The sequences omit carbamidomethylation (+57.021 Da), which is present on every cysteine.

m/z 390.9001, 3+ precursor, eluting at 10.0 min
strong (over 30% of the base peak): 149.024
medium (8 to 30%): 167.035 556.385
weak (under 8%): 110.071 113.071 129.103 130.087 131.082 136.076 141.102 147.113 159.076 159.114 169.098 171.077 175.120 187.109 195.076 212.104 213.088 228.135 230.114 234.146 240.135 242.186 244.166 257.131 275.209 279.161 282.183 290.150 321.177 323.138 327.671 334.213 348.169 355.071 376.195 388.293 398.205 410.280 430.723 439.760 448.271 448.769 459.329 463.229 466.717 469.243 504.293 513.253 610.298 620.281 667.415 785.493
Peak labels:
129.10 → y1-H2O+
130.09 → y1-NH3+
131.08 → a2+
147.11 → y1+
159.08 → b2+
240.14 → b3-H2O+
275.21 → y2+
334.21 → y6-NH3++
388.29 → y3+
448.27 → y8-H2O++
448.77 → y8-NH3++
459.33 → y4+
469.24 → b5-H2O+
556.39 → y5+
667.42 → y6-NH3+
785.49 → y7+
Suggested sequence: ASVQTQPAIKK
How sure: firm
Elemental formula: C51H91N15O16
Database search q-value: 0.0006
From protein: BRCA1-associated RING domain protein 1 (BARD1, Q99728)
Residues: 161-171
Species: Homo sapiens
Residues whose order the peaks leave open: A1-S2, V3-Q4, T5-Q6

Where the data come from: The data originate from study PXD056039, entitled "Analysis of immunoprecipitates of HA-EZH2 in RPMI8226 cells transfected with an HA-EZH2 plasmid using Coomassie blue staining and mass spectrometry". Origin (species): Homo sapiens. Sample conditions: strain: RPMI8226; material: myeloma cell line immunoprecipitate; genotype: transfected with HA-EZH2 plasmid; treatment: anti-HA immunoprecipitation (bait HA-EZH2); extract: anti-HA immunoprecipitate, SDS-PAGE gel band, trypsin digest. Protein cleavage by trypsin. The measurements used LTQ Orbitrap as the mass spectrometer and HCD for fragmentation.